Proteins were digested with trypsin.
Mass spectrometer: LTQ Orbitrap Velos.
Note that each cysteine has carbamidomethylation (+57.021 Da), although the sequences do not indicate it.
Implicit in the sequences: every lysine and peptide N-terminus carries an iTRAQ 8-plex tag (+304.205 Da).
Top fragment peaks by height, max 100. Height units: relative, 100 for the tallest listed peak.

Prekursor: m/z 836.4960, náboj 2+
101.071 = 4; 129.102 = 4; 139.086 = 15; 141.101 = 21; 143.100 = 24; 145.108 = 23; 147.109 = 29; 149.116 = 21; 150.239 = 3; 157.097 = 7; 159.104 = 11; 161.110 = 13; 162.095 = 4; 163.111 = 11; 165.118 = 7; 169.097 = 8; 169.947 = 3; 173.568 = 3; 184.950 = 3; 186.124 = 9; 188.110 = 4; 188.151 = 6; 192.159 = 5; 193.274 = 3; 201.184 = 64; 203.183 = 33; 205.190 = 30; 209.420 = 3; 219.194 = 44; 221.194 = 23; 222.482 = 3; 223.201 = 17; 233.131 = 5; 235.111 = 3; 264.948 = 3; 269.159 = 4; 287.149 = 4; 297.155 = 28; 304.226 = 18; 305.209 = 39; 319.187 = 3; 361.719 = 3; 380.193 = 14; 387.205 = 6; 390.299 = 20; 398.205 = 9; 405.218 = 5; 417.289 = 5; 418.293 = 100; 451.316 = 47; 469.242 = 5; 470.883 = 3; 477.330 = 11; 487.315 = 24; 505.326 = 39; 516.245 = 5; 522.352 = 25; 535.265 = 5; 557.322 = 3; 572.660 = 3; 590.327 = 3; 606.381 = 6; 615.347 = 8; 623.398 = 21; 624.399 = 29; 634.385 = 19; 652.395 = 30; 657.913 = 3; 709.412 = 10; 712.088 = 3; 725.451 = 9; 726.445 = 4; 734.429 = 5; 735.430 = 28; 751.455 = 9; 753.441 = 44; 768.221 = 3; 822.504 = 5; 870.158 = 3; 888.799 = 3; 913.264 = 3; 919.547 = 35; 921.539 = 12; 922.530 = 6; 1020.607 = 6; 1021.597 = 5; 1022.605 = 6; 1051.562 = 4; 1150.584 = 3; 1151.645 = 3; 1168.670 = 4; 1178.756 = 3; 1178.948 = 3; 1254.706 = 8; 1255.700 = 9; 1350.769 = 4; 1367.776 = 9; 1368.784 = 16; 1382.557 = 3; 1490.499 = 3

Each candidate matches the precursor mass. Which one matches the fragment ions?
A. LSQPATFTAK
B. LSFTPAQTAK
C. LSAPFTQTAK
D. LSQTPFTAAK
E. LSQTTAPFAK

Select B (LSFTPAQTAK). Matches (b and y ions) = 6 for A, 13 for B, 8 for C, 6 for D and 6 for E.

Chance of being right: 99%
Peak annotations: {"immonium Q": 101.071, "int PA-CO": 141.101, "int PA": 169.097, "int PAQ": 297.155, "tag ion": 305.209, "a1": 390.299, "b1": 418.293, "y1": 451.316, "int PAQTA": 469.242, "a2": 477.330, "b2-H2O": 487.315, "b2": 505.326, "y2": 522.352, "y3-NH3": 606.381, "y3": 623.398, "a3": 624.399, "b3-H2O": 634.385, "b3": 652.395, "a4": 725.451, "y4-NH3": 734.429, "b4-H2O": 735.430, "y4": 751.455, "b4": 753.441, "y5": 822.504, "y6": 919.547, "b6": 921.539, "y7": 1020.607, "y9": 1254.706, "y9 iso1": 1255.700}